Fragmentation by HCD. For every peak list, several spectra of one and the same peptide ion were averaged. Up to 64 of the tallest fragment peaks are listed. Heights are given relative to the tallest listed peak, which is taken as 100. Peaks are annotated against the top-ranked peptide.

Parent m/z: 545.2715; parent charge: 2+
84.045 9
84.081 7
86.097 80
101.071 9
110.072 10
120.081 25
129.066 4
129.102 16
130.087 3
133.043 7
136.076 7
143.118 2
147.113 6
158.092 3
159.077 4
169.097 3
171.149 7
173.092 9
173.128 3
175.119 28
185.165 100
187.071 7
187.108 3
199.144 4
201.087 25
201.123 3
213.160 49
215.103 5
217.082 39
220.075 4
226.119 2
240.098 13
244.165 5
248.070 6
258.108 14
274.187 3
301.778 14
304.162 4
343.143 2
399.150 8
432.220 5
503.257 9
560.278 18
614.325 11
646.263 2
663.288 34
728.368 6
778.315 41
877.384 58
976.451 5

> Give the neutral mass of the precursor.
1088.528 Da, where the mass equals 2 times (m/z − 1.00728).

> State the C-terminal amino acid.
Arginine (R).

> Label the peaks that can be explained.
  175.12 y1 +R
  304.16 y2 +E
  432.22 y3 +Q
  503.26 y4 +A
  663.29 y5 +C[+57.0215]
  778.32 y6 +D
  877.38 y7 +V
  976.45 y8 +V
  213.16 b2 +LV
  158.09 y1-NH3
  646.26 y5-NH3
  185.17 a2
  171.15 internal VV-CO
  187.11 internal VD-CO
  199.14 internal VV
  215.10 internal VD
  240.10 internal QE-H2O
  258.11 internal QE
  84.05 imm(E-H2O)
  86.10 imm(L/I)
  101.07 imm(Q)
  133.04 imm(C(cam))

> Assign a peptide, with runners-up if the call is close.
LVVDC[+57.0215]AQER (0.99)